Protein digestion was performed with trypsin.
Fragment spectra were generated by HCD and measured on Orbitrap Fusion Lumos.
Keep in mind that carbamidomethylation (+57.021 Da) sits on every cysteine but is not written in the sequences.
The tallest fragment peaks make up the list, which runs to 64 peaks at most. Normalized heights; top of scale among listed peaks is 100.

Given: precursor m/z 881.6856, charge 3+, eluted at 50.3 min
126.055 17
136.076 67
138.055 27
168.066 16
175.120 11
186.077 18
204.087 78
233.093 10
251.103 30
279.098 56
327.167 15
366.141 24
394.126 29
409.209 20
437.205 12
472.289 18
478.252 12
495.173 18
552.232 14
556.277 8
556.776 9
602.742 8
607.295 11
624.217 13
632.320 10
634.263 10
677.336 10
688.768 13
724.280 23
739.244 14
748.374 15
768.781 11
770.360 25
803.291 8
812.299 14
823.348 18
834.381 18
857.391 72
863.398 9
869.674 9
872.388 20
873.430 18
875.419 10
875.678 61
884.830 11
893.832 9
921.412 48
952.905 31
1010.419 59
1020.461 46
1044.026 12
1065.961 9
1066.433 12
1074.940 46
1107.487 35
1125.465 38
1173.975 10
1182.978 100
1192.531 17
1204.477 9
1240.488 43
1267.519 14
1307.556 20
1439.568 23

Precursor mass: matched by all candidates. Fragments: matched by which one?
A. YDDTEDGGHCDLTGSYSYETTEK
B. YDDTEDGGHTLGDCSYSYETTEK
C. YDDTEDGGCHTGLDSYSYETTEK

B

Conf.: very high, 99%
Ions assigned:
478.252  y4
607.295  y5
770.360  y6
857.391  y7
1020.461  y8
1107.487  y9
1267.519  y10
634.263  y10^2
1439.568  y12
952.905  y17^2
1010.419  y18^2
1074.940  y19^2
1125.465  y20^2
1182.978  y21^2
1240.488  y22^2
279.098  b2
394.126  b3
495.173  b4
624.217  b5
739.244  b6
1204.477  b11
602.742  b11^2
688.768  b13^2
768.781  b14^2
812.299  b15^2
893.832  b16^2
1066.433  y19-NH3^2
1173.975  y21-H2O^2
803.291  b15-H2O^2
884.830  b16-H2O^2
251.103  a2
875.678  p-H2O^3
136.076  imm(Y)